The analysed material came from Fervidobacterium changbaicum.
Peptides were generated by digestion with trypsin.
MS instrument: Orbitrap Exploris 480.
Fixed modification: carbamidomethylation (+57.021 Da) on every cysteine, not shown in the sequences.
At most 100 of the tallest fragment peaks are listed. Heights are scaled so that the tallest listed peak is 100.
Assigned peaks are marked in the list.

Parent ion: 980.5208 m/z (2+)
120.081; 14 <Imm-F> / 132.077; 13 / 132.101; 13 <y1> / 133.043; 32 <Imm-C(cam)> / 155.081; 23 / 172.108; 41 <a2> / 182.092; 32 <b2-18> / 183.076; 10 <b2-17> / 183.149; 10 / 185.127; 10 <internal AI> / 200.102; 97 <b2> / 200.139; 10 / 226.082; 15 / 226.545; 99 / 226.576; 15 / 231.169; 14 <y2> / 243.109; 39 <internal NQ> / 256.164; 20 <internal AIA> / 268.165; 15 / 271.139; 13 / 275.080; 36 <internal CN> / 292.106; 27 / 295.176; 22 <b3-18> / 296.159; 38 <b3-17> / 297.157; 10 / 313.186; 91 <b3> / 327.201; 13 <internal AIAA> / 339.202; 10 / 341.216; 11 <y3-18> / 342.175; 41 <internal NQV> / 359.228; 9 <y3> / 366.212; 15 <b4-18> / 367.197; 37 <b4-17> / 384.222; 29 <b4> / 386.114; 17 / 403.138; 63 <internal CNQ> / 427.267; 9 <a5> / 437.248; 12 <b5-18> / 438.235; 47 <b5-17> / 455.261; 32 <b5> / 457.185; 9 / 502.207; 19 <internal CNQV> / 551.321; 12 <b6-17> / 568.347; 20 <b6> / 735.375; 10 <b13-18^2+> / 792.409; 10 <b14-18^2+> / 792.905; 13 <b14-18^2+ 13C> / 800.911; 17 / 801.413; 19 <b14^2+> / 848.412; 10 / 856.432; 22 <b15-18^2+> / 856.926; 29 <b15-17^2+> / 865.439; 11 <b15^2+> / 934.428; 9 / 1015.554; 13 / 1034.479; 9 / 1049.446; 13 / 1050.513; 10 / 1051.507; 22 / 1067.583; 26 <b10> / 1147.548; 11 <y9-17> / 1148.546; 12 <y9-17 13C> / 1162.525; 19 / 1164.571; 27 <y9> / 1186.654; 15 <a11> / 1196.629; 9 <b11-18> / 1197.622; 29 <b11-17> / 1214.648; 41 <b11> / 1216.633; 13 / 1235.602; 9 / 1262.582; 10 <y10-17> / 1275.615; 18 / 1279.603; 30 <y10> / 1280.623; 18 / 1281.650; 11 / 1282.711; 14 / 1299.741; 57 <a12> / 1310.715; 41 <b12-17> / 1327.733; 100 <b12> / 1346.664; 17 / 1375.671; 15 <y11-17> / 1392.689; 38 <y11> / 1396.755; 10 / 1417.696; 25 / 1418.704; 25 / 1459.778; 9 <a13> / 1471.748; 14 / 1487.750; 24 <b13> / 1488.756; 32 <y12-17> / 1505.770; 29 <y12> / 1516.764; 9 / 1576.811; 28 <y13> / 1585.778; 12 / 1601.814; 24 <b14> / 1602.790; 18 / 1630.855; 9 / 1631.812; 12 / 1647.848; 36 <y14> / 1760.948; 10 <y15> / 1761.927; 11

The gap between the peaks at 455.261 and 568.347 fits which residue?
For a gap of 113.086, the match is leucine or isoleucine (L/I), with residue mass 113.084.

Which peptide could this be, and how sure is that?
QAIAALIDRDFICNQVL
Probability: 0.99

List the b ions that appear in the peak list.
b2, b3, b4, b5, b6, b10, b11, b12, b13, b14 and b15.

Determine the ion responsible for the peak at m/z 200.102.
At m/z 200.102: b2, corresponding to the first 2 residues (QA), charge 1+.